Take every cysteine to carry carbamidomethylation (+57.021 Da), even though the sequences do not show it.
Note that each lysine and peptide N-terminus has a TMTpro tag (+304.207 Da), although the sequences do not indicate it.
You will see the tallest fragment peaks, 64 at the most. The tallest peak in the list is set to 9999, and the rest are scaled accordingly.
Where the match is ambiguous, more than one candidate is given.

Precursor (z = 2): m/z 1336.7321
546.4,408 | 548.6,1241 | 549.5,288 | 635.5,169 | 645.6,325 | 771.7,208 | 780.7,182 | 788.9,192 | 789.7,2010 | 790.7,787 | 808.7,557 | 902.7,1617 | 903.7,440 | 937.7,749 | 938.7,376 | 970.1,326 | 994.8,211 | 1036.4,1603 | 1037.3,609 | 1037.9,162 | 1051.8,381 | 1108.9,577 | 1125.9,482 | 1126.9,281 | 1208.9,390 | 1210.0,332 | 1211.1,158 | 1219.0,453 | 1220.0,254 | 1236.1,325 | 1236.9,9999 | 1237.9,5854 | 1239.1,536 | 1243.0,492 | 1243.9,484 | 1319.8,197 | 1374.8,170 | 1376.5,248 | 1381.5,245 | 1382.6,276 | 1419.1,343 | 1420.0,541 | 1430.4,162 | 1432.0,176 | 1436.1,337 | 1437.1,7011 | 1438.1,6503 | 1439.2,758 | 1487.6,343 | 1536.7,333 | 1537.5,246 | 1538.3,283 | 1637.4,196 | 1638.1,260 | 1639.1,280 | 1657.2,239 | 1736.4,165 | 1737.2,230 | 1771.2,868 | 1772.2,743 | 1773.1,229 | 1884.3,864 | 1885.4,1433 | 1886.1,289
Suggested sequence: LQVYEGGGQPPPQDLPGSPK
Estimated confidence: confident
Modifications: only the fixed ones | Molecular formula: C108[13C]14H192N26[15N]4O36 | Calculated mass: 2671.4467 Da | Precursor error: +1.1 ppm | Intensity explained: 77% | Bonds covered: 12 of 19 | Protein's organism: Homo sapiens
Labelled peaks:
546.4,408 = b2 | 548.6,1241 = y2 | 549.5,288 = y2 M+1 | 635.5,169 = ? | 645.6,325 = b3 | 771.7,208 = y5-H2O | 780.7,182 = ? | 788.9,192 = ? | 789.7,2010 = y5 | 790.7,787 = ? | 808.7,557 = b4 | 902.7,1617 = y6 | 903.7,440 = y6 M+1 | 937.7,749 = b5 | 938.7,376 = b5 M+1 | 970.1,326 = ? | 994.8,211 = b6 | 1036.4,1603 = ? | 1037.3,609 = ? | 1037.9,162 = ? | 1051.8,381 = b7 | 1108.9,577 = b8 | 1125.9,482 = ? | 1126.9,281 = ? | 1208.9,390 = a9 | 1210.0,332 = ? | 1211.1,158 = ? | 1219.0,453 = b9-H2O | 1220.0,254 = ? | 1236.1,325 = ? | 1236.9,9999 = b9 | 1237.9,5854 = b9 M+1 | 1239.1,536 = ? | 1243.0,492 = y9 | 1243.9,484 = y9 M+1 | 1319.8,197 = ? | 1374.8,170 = ? | 1376.5,248 = ? | 1381.5,245 = ? | 1382.6,276 = ? | 1419.1,343 = y11-H2O | 1420.0,541 = y11-NH3 | 1430.4,162 = ? | 1432.0,176 = ? | 1436.1,337 = ? | 1437.1,7011 = y11 | 1438.1,6503 = y11 M+1 | 1439.2,758 = ? | 1487.6,343 = ? | 1536.7,333 = ? | 1537.5,246 = ? | 1538.3,283 = ? | 1637.4,196 = ? | 1638.1,260 = b13-H2O | 1639.1,280 = ? | 1657.2,239 = ? | 1736.4,165 = ? | 1737.2,230 = ? | 1771.2,868 = b14 | 1772.2,743 = b14 M+1 | 1773.1,229 = ? | 1884.3,864 = b15 | 1885.4,1433 = ? | 1886.1,289 = ?

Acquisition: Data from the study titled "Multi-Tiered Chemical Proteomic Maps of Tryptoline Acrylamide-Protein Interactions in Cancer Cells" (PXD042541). The sample was sourced from Homo sapiens. Human cancer cells treated with alkynylated stereoprobes; labelled proteins enriched and analysed by multiplexed chemoproteomic LC-MS/MS on Orbitrap Fusion/Eclipse. Experimental condition: strain: Ramos; material: cells. The digestion used trypsin. Peptide fragmentation: CID. The fragment scans are low resolution (about ±0.5 m/z).